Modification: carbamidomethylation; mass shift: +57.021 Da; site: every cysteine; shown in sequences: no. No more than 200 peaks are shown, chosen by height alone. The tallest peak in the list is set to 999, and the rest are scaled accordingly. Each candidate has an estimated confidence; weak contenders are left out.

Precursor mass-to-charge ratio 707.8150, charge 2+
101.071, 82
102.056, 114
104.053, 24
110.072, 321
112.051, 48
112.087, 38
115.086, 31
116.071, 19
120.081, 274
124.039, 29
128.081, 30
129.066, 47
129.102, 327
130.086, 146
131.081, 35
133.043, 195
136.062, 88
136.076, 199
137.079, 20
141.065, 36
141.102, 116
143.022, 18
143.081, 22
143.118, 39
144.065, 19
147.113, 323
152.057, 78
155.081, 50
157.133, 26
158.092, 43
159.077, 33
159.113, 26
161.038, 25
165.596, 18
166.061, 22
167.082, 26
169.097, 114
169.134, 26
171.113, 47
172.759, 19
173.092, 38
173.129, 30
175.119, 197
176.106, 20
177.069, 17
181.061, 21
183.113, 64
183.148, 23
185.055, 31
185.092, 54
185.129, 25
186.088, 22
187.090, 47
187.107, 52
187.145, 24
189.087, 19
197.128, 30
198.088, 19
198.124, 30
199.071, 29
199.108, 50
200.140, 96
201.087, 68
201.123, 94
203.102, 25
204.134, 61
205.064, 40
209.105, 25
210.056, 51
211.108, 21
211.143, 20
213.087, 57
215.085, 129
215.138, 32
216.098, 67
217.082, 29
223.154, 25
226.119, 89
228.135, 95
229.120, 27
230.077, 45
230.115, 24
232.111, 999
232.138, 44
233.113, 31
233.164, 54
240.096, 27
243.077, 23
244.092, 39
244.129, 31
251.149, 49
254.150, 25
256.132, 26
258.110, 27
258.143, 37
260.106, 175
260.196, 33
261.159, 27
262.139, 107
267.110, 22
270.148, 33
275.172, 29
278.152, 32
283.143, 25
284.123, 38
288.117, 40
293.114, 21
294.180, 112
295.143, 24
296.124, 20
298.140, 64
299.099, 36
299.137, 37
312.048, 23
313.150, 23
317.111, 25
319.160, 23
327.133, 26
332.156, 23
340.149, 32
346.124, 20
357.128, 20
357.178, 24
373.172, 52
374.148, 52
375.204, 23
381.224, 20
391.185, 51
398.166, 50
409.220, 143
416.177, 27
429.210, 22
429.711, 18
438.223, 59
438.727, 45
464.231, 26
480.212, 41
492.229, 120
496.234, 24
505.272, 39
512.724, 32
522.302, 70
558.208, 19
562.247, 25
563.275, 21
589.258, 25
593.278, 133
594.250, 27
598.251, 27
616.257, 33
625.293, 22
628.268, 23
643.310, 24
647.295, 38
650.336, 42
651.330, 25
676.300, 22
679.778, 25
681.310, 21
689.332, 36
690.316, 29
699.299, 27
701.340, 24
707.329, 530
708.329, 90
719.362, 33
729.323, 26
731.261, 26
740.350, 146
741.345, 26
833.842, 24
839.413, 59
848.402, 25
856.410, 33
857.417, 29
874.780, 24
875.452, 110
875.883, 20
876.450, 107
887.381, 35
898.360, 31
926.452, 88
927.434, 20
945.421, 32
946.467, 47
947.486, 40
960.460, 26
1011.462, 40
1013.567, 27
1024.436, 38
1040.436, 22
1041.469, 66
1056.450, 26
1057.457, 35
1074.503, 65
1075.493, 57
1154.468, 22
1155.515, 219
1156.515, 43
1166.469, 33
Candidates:
1) CVNDSVFTTEDK (prob. 99%)
Modified residues: only the fixed ones
Formula: C58H91N15O24S
Calculated monoisotopic mass: 1413.6082 Da
Error: +5.1 ppm
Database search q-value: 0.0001
Protein: Host cell factor homolog hcf-1 (hcf-1, G5EC23)
Residues: 592-603
Order not fixed by the main ion series: C1-V2
Marked peaks: 102.056: Imm-E | 120.081: Imm-F | 129.102: y1-H2O | 130.086: y1-NH3 | 133.043: a1 | 147.113: y1 | 232.111: a2 | 233.113: a2 isotope | 244.129: y2-H2O | 260.106: b2 | 262.139: y2 | 299.099: internal NDS-H2O | 317.111: internal NDS | 346.124: internal TED | 357.128: b3-NH3 | 373.172: y3-H2O | 374.148: b3 | 391.185: y3 | 416.177: internal VNDS | 492.229: y4 | 512.724: y9-NH3²⁺ | 593.278: y5 | 699.299: precursor-NH3²⁺ | 740.350: y6 | 839.413: y7 | 926.452: y8 | 1024.436: b9 | 1041.469: y9 | 1155.515: y10 | 1156.515: y10 isotope

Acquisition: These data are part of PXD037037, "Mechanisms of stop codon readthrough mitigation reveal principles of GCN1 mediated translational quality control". Species in the dataset: Caenorhabditis elegans and Homo sapiens. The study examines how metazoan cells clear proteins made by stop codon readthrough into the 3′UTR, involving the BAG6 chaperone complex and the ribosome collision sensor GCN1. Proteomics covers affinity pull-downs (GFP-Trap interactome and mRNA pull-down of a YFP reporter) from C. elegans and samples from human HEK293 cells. The enzyme used for digestion was trypsin. Mass spectrometer Q Exactive HF, fragmentation HCD.